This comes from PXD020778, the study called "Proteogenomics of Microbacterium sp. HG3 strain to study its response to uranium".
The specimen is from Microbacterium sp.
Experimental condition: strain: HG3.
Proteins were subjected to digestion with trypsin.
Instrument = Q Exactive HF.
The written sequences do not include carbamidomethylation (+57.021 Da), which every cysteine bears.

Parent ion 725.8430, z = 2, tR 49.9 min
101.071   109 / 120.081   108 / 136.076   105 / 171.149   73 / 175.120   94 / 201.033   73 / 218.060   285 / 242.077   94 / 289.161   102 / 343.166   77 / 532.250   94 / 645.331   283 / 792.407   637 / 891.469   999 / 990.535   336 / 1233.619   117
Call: GCDQVVFLNENR [secure, 99%]
Modifications: only the fixed ones; Elemental formula: C60H95N19O21S; Intensity explained: 88%; Cleavages seen: 8 of 11; Order taken from the database: G1-C2, D3-Q4, N9-E10
Interpreted peaks: imm Q (101.07); imm F (120.08); y1 (175.12); b2 (218.06); y2 (289.16); y4 (532.25); y5 (645.33); y6 (792.41); y7 (891.47); y8 (990.54); y10 (1233.62)